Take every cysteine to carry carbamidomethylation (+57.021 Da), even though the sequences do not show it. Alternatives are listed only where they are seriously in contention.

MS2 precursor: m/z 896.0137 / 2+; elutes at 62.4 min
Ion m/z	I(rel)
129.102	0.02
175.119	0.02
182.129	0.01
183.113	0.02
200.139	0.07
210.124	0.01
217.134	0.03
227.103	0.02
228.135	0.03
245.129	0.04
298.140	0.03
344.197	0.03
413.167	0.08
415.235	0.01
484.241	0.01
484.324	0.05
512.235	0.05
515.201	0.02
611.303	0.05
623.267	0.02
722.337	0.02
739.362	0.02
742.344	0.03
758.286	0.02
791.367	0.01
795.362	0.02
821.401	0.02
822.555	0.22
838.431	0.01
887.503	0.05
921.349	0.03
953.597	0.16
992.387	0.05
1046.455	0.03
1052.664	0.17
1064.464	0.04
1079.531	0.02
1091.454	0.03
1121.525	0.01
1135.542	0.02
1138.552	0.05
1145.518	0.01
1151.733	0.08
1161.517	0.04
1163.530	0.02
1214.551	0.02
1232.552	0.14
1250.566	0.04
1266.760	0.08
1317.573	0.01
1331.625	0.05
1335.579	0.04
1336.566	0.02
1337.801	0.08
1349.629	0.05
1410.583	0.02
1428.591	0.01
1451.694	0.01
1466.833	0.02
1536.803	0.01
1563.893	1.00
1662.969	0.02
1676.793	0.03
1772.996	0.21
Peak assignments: y1 175.12, y4 484.32, y7 822.56, y8 953.60, y9 1052.66, y10 1151.73, y11 1266.76, y12 1337.80, y13 1466.83, y14 1563.89, y15 1662.97, b2 228.14, b7 739.36, b8 838.43, b2-H2O 210.12, b6-NH3 623.27, b7-NH3 722.34, b8-NH3 821.40, a2 200.14, p-NH3^2+ 887.50, internal PE 227.10, internal PEA 298.14, internal PEAD 413.17, internal PEADV 512.24, internal PEADVV 611.30
Hits: {"QVPEADVVMPLKPVIR": 0.99}
Molecular formula: C81H139N21O22S; Share of listed intensity explained: 65%; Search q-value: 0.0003; Stretches of unproven order: P10-K12, P13-I15

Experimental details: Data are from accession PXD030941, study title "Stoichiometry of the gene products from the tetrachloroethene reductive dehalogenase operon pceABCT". Digestion of the proteins employed trypsin. Mass spectrometer: Orbitrap Exploris 480.